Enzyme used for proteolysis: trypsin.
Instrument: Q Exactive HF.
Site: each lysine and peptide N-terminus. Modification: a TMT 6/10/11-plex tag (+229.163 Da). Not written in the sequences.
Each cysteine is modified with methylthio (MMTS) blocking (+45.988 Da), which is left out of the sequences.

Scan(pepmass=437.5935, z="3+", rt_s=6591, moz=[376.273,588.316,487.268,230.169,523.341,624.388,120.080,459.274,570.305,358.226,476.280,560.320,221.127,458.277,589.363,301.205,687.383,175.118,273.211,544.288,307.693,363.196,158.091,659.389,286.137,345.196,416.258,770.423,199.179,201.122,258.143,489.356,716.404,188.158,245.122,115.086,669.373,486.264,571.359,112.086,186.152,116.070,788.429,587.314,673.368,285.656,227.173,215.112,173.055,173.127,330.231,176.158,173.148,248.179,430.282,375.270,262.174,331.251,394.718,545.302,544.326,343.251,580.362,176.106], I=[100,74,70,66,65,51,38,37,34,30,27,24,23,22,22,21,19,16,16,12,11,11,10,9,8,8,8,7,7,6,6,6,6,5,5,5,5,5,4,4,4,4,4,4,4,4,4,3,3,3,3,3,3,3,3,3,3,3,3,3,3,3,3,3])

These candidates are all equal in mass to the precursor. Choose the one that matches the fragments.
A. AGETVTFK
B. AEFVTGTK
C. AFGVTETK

Answer: A
Matched b and y ions per candidate: 10 for A, 2 for B and 2 for C.

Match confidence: very strong
Peak annotations: 376.27 y1 | 523.34 y2 | 262.17 y2++ | 624.39 y3 | 301.21 b1 | 358.23 b2 | 487.27 b3 | 588.32 b4 | 687.38 b5 | 788.43 b6 | 570.31 b4-H2O | 669.37 b5-H2O | 770.42 b6-H2O | 273.21 a1 | 330.23 a2 | 459.27 a3 | 560.32 a4 | 659.39 a5 | 173.13 internal TV-CO | 201.12 internal TV | 120.08 imm. F | 230.17 tag ion